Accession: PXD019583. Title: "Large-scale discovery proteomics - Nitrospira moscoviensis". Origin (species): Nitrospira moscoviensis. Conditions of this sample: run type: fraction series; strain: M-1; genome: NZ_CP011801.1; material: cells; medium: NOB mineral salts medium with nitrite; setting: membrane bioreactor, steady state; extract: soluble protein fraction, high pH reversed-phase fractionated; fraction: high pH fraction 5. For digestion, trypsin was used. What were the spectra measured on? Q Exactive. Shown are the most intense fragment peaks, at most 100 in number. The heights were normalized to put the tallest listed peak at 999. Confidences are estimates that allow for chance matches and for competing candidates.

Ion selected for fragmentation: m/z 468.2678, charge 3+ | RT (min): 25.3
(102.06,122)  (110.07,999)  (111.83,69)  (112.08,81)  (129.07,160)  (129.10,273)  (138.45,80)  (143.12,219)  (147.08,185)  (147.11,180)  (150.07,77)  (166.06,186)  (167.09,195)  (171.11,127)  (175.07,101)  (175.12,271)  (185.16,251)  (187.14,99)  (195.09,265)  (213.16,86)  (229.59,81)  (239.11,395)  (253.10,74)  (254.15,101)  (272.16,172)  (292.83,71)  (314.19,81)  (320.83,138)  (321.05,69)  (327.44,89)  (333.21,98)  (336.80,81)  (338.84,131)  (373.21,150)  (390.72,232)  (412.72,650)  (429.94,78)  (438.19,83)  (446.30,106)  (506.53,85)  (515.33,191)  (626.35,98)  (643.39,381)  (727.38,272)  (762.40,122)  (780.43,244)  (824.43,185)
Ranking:
1. THGLTIHQQIVR - 0.90
Modified residues: none
Formula: C61H103N21O17
Monoisotopic mass: 1401.7841 Da
Precursor mass error: -1.8 ppm
Matched intensity: 36%
Bonds covered: 5 of 11
Protein match: Putative Heavy metal efflux pump, CzcA family, Acriflavine resistance protein B (NITMOv2_2410, A0A0K2GCY9)
Residues: 417-428
Stretches of unproven order: T1-H2, G3-I6, Q9-V11
Peak identities: 175.12 y_1, 515.33 y_4, 643.39 y_5, 780.43 y_6, 390.72 y_6 2+, 239.11 b_2, 626.35 y_5-NH3, 254.15 internal GLT-H2O, 272.16 internal GLT, 110.07 H immonium